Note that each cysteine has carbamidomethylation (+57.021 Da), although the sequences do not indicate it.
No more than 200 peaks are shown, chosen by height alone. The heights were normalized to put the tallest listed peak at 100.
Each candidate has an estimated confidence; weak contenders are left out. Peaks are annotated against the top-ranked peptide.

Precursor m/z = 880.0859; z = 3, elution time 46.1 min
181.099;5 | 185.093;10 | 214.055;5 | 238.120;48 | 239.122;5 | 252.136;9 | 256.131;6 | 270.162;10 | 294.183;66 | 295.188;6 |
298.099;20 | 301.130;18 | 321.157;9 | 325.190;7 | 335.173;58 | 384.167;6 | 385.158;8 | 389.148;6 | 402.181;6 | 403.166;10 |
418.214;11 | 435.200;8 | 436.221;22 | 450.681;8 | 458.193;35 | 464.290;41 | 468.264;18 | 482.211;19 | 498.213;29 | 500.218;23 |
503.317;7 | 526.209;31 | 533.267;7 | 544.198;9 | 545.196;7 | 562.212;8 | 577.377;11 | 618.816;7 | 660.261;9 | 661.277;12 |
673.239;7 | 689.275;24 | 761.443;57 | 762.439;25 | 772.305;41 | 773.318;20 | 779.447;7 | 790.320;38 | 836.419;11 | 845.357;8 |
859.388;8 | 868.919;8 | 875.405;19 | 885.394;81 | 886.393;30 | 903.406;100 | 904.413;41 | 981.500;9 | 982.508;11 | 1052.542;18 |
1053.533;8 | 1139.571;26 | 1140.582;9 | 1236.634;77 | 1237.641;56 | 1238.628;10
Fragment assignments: b7 (903.406), b7-H2O (885.394), y11 (1236.634), y2 (294.183), y11 13C (1237.641), int. PGT-H2O (238.120), y4 (464.290), b6-H2O (772.305), b7 13C (904.413), b6 (790.320), int. PSASD (458.193), b4 (526.209), b7-H2O 13C (886.393), a4 (498.213), y10 (1139.571), b5 (689.275), int. PPGTM(+15.99) (500.218), int. CH (298.099), a7 (875.405), int. HY (301.130), y9 (1052.542), a5 (661.277), y5 (577.377), y8 13C (982.508), int. PS (185.093), int. PGTM(+15.99) (403.166), y8 (981.500), int. PPG (252.136), y10 13C (1140.582), int. PSASDW(+15.99) (660.261), int. CHYT (562.212), y6 (779.447), y11++ (618.816), int. HYT (402.181), y2 13C (295.188), b3 (389.148), int. HYT-H2O (384.167), int. PGT (256.131), int. PGT-H2O 13C (239.122)
Leading candidate: VECHYTLPPGTM(+15.99)PSASDW(+15.99)IGIFK (likely, 70%); alternatively VECHYTLPP(+15.99)GTMPSASDW(+15.99)IGIFK (unlikely, 15%)
The fragments leave the site open.
Source protein: Calcium-binding and coiled-coil domain-containing protein 1 (CALCOCO1, Q9P1Z2)
Position in protein: 30-52
Precursor neutral mass: 2637.236 Da

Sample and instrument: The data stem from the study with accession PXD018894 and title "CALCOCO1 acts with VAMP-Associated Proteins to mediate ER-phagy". The biological material was derived from Homo sapiens. Conditions of this sample: strain: Flp-In T-REx HEK293; material: cell lysate; genotype: stable expression of EGFP-CALCOCO1; treatment: bait: EGFP-CALCOCO1; extract: GFP immunoprecipitate. Proteins were cut into peptides with trypsin. Spectra from Q Exactive, fragmentation method HCD.